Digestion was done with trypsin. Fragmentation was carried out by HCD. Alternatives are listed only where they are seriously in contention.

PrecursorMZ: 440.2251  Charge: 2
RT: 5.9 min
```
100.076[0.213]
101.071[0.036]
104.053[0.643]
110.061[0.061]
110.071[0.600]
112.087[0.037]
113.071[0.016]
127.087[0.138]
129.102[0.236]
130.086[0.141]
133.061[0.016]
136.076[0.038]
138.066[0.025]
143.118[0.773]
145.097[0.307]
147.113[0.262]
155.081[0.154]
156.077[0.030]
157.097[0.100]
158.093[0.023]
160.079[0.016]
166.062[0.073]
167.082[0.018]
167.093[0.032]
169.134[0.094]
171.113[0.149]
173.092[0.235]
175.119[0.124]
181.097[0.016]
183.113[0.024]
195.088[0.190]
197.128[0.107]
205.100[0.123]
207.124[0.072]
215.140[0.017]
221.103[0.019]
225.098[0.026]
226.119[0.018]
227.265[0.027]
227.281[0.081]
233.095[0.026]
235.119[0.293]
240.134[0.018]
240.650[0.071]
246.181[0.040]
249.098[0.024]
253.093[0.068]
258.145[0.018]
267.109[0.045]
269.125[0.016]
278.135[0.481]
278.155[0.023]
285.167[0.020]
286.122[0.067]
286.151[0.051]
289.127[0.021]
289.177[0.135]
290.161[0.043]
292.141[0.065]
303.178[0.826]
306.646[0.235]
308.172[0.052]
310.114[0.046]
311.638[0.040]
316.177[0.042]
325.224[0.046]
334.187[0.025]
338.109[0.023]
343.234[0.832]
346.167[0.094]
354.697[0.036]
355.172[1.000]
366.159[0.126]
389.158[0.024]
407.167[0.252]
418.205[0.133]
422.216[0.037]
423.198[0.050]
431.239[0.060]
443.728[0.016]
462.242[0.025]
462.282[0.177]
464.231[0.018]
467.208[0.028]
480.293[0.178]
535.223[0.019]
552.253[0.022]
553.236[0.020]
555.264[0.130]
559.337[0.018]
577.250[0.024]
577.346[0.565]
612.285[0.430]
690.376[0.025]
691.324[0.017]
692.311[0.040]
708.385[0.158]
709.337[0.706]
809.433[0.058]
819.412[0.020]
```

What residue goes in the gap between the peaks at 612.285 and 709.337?
Peak-to-peak difference 97.052; matches proline (P), residue mass 97.053.

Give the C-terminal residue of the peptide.
It is arginine (R).

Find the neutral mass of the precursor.
878.436 Da, which is the difference m/z − 1.00728 multiplied by 2.

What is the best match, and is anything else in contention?
1) AVPGHDQR [99%]

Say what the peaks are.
{"175.119": "y1", "303.178": "y2", "418.205": "y3", "555.264": "y4", "278.135": "y4++", "612.285": "y5", "306.646": "y5++", "709.337": "y6", "355.172": "y6++", "171.113": "b2", "462.242": "b5", "158.093": "y1-NH3", "285.167": "y2-H2O", "286.151": "y2-NH3", "691.324": "y6-H2O", "692.311": "y6-NH3", "346.167": "y6-H2O++", "143.118": "a2", "127.087": "internal-PG-CO", "155.081": "internal-PG", "167.093": "internal-GH-CO", "169.134": "internal-VP-CO", "195.088": "internal-GH", "197.128": "internal-VP", "225.098": "internal-HD-CO", "253.093": "internal-HD", "292.141": "internal-PGH", "310.114": "internal-GHD", "407.167": "internal-PGHD", "535.223": "internal-PGHDQ", "101.071": "Q immonium", "110.071": "H immonium", "112.087": "R-NH3 immonium"}